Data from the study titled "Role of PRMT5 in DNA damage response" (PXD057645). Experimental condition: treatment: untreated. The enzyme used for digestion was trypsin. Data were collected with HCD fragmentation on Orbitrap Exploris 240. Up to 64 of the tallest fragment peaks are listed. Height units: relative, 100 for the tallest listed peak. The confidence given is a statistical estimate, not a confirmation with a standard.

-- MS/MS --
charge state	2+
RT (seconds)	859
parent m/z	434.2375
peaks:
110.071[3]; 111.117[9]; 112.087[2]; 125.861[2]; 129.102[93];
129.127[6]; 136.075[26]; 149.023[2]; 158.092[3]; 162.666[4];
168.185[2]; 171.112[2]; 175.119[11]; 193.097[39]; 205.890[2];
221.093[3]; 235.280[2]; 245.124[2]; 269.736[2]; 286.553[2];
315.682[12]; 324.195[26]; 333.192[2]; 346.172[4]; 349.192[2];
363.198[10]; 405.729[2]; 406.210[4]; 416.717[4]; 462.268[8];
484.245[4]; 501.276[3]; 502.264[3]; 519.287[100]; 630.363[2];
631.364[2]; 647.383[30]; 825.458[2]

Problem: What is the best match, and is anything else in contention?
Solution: GYKGVTSR - confident, 99%

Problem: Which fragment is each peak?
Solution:
175.119: y1+
363.198: y3+
462.268: y4+
519.287: y5+
647.383: y6+
324.195: y6++
405.729: y7++
221.093: b2+
349.192: b3+
406.210: b4+
158.092: y1-NH3+
245.124: y2-NH3+
346.172: y3-NH3+
501.276: y5-H2O+
502.264: y5-NH3+
630.363: y6-NH3+
315.682: y6-NH3++
193.097: a2+
112.087: immonium R-NH3
136.075: immonium Y

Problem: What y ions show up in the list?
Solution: y1, y3, y4, y5, y6 and y7.